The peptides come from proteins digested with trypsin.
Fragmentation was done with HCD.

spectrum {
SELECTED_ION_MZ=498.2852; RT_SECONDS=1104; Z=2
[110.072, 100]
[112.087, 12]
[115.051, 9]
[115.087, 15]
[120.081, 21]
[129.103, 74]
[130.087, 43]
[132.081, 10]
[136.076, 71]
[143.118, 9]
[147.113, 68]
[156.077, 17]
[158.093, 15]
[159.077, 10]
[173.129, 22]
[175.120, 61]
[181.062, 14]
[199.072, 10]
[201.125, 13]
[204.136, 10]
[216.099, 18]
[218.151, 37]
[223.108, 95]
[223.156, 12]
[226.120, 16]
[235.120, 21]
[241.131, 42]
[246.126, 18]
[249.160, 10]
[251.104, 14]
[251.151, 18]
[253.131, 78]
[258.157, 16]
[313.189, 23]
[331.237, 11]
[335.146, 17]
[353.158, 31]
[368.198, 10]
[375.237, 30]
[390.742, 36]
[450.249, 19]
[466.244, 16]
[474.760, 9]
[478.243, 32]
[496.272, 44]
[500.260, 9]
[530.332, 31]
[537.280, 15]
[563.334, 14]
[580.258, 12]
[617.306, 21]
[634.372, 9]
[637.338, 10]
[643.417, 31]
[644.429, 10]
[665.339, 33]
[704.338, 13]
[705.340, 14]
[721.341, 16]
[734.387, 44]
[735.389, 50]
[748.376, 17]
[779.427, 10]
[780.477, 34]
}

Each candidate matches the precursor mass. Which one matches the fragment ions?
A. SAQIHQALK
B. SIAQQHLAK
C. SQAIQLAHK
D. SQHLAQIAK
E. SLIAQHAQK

Answer: D
b and y ions with a match: 5 for A, 5 for B, 4 for C, 12 for D and 2 for E.

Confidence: 99%
Ion assignments: {"110.072": "immonium H", "129.103": "y1-H2O", "130.087": "y1-NH3", "147.113": "y1", "199.072": "b2-NH3", "201.125": "y2-NH3", "216.099": "b2", "218.151": "y2", "313.189": "int LAQ", "331.237": "y3", "335.146": "b3-H2O", "353.158": "b3", "390.742": "y7 2+", "450.249": "int QHLA", "466.244": "b4", "530.332": "y5", "537.280": "b5", "643.417": "y6", "665.339": "b6", "780.477": "y7"}